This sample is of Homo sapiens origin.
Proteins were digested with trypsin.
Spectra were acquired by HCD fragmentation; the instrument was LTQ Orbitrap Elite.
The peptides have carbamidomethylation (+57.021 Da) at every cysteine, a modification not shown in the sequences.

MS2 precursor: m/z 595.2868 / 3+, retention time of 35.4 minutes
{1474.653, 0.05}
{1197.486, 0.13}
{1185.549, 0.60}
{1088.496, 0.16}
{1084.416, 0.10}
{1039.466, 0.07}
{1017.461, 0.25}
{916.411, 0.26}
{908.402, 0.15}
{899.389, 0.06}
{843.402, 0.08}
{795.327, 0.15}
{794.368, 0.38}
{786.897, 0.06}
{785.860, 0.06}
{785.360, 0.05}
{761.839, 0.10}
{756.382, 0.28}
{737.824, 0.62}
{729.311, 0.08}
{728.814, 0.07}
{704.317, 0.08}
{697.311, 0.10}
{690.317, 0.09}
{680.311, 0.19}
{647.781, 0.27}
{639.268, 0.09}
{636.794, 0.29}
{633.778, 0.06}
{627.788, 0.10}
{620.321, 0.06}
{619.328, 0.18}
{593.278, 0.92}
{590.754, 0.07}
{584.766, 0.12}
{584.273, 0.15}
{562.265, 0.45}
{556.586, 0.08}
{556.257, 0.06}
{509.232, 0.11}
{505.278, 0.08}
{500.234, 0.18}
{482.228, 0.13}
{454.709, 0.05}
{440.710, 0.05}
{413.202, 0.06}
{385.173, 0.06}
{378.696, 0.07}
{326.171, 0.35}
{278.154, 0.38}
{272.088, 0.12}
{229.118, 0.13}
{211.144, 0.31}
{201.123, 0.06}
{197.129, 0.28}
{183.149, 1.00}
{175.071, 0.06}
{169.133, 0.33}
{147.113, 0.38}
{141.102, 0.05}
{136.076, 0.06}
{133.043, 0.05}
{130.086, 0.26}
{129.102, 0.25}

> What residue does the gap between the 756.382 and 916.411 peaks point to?
Delta = 160.029; match: cysteine (C) with carbamidomethylation (residue mass 160.031).

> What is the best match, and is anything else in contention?
VPLDSSPATCHNNIMK (0.99)

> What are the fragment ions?
y1-H2O = 129.102, y1-NH3 = 130.086, C(cam) immonium = 133.043, y1 = 147.113, a2 = 169.133, int. SS = 175.071, int. PL-CO = 183.149, b2 = 197.129, int. LD-CO = 201.123, int. PL = 211.144, int. LD = 229.118, y2 = 278.154, int. PLD = 326.171, y6²⁺ = 378.696, int. PLDS = 413.202, int. PLDSS = 500.234, y4 = 505.278, y8²⁺ = 509.232, y15³⁺ = 562.265, y10-H2O²⁺ = 584.273, y10-NH3²⁺ = 584.766, y10²⁺ = 593.278, y5 = 619.328, y11-H2O²⁺ = 627.788, y11²⁺ = 636.794, y12²⁺ = 680.311, b13²⁺ = 697.311, y13-H2O²⁺ = 728.814, y13-NH3²⁺ = 729.311, y13²⁺ = 737.824, y6 = 756.382, y14-H2O²⁺ = 785.360, y14-NH3²⁺ = 785.860, y14²⁺ = 794.368, y7-NH3 = 899.389, y7 = 916.411, y8 = 1017.461, y9 = 1088.496, y10 = 1185.549, y13 = 1474.653